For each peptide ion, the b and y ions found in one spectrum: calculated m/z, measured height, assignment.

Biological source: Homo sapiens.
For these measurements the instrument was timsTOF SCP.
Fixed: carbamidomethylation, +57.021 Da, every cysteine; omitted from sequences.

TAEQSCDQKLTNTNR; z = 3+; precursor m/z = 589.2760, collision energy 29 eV
302.135 : 53 [b3]; 423.743 : 100 [y7^2]
430.193 : 42 [b4]; 487.773 : 60 [y8^2]
504.252 : 72 [y4]; 545.286 : 37 [y9^2]
605.300 : 75 [y5]; 625.301 : 43 [y10^2]
631.788 : 47 [b11^2]; 668.817 : 51 [y11^2]
718.384 : 65 [y6]; 732.847 : 64 [y12^2]
797.368 : 28 [y13^2]; 832.886 : 52 [y14^2]
1089.565 : 37 [y9]; 1336.627 : 16 [y11]

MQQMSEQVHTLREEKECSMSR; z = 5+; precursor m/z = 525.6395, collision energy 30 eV
260.106 : 82 [b2]; 262.151 : 40 [y2]
320.631 : 89 [y5^2]; 388.165 : 60 [b3]
393.191 : 47 [y3]; 449.199 : 40 [y7^2]
480.223 : 48 [y4]; 513.721 : 34 [y8^2]
578.242 : 100 [y9^2]; 600.760 : 85 [b10^2]
606.237 : 38 [b5]; 640.254 : 69 [y5]
656.293 : 44 [y10^2]; 712.835 : 53 [y11^2]
735.280 : 16 [b6]; 735.353 : 24 [b12^2]
763.359 : 41 [y12^2]; 769.297 : 47 [y6]
831.888 : 50 [y13^2]; 881.422 : 45 [y14^2]
897.392 : 27 [y7]; 928.443 : 40 [b15^2]
945.451 : 40 [y15^2]

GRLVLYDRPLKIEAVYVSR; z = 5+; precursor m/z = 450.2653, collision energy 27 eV
262.151 : 65 [y2]; 327.214 : 100 [b3]
361.219 : 76 [y3]; 426.282 : 54 [b4]
524.283 : 73 [y4]; 535.809 : 46 [b9^2]
539.366 : 32 [b5]; 592.351 : 49 [b10^2]
623.351 : 61 [y5]; 656.398 : 40 [b11^2]
694.388 : 27 [y6]; 702.430 : 20 [b6]
773.441 : 22 [y13^2]; 777.462 : 29 [b13^2]
812.980 : 43 [b14^2]; 817.457 : 21 [b7]
823.431 : 35 [y7]

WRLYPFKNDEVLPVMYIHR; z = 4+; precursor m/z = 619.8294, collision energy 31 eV
312.178 : 42 [y2]; 425.262 : 79 [y3]
456.272 : 44 [b3]; 458.247 : 73 [y7^2]
588.325 : 85 [y4]; 619.335 : 10 [b4]
675.336 : 81 [b10^2]; 719.366 : 68 [y5]
724.870 : 52 [b11^2]; 781.412 : 46 [b12^2]
807.427 : 100 [y13^2]; 818.434 : 21 [y6]
863.456 : 75 [b6]; 879.472 : 82 [b14^2]
915.487 : 52 [y7]; 1028.571 : 21 [y8]

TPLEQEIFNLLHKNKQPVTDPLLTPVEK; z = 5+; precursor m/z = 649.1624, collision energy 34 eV
236.642 : 95 [y4^2]; 276.155 : 72 [y2]
312.192 : 100 [b3]; 343.708 : 59 [y6^2]
375.224 : 55 [y3]; 441.234 : 47 [b4]
448.776 : 64 [y8^2]; 472.277 : 80 [y4]
569.293 : 42 [b5]; 573.324 : 72 [y5]
686.408 : 84 [y6]; 698.336 : 59 [b6]
782.951 : 68 [y14^2]; 799.492 : 65 [y7]
811.420 : 55 [b7]; 896.545 : 47 [y8]
967.528 : 39 [b16^2]; 1065.589 : 60 [b18^2]

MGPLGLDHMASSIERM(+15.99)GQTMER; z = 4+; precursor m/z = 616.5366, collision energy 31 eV
286.122 : 46 [b3]; 399.206 : 48 [b4]
536.250 : 44 [y4]; 555.757 : 22 [b11^2]
569.312 : 31 [b6]; 577.258 : 42 [y9^2]
633.800 : 34 [y10^2]; 677.316 : 46 [y11^2]
684.339 : 34 [b7]; 720.832 : 43 [y12^2]
721.330 : 100 [y6]; 756.351 : 45 [y13^2]
821.871 : 79 [y14^2]; 947.914 : 46 [y16^2]

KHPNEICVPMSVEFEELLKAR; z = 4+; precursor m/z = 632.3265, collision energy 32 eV
246.156 : 73 [y2]; 266.161 : 35 [b2]
360.195 : 34 [b6^2]; 363.214 : 40 [b3]
365.235 : 54 [y6^2]; 374.251 : 84 [y3]
429.756 : 87 [y7^2]; 440.211 : 68 [b7^2]
487.335 : 42 [y4]; 489.745 : 45 [b8^2]
503.290 : 82 [y8^2]; 567.811 : 16 [y9^2]
600.419 : 33 [y5]; 606.299 : 62 [b5]
617.346 : 44 [y10^2]; 660.862 : 61 [y11^2]
719.383 : 35 [b6]; 726.382 : 100 [y12^2]
729.462 : 39 [y6]; 774.908 : 20 [y13^2]
858.504 : 40 [y7]; 879.414 : 80 [b7]
978.483 : 23 [b8]; 1005.573 : 42 [y8]
1134.615 : 31 [y9]; 1320.716 : 7 [y11]